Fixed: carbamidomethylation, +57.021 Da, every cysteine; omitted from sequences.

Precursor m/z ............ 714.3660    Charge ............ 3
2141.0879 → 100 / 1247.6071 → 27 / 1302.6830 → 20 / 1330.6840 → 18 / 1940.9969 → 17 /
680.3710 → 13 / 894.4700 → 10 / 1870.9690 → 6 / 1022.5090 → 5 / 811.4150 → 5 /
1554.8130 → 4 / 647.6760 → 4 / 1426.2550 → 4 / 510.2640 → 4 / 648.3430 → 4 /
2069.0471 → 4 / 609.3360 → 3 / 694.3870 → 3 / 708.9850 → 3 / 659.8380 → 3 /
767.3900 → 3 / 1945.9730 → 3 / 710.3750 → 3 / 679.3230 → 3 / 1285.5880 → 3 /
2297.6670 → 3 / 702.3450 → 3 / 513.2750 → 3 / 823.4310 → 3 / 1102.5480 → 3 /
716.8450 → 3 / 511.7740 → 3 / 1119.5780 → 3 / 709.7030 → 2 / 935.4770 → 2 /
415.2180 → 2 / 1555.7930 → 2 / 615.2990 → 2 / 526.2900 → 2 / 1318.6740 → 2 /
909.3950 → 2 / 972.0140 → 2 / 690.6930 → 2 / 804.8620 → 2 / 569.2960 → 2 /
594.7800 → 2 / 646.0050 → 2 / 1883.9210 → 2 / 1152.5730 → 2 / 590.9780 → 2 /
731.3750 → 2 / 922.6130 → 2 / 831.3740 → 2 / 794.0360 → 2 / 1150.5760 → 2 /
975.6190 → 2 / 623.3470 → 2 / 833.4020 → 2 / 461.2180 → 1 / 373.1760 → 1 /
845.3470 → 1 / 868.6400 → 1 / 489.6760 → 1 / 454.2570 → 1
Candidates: {"AEATTLHVAPQGT[-18.0106]AMAVSTFR": 0.85}
PTMs: dehydration on T13
Molecular formula: C93H149N27O29S
Theoretical neutral mass: 2140.0735 Da
Bond coverage: 12 of 20
Taxon: Homo sapiens
Neutral mass: 2140.076 Da
Peaks accounted for: 2141.09 -> parent, 1247.61 -> y12, 1302.68 -> a14, 1330.68 -> b14, 1941.00 -> y19, 680.37 -> y6, 894.47 -> b9, 1022.51 -> y10, 811.42 -> y7, 1554.81 -> y15, 647.68 -> y19+++, 510.26 -> y4, 609.34 -> y5, 659.84 -> y13++, 823.43 -> b8, 1102.55 -> b11-NH3, 1119.58 -> b11, 935.48 -> y18++, 615.30 -> y12-H2O++, 1318.67 -> y13, 569.30 -> b6-H2O, 731.38 -> b15++, 1150.58 -> y11, 373.18 -> b4

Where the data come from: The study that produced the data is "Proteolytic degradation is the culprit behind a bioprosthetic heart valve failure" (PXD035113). This sample is of Homo sapiens origin. Protein digestion was performed with trypsin. Which instrument? maXis.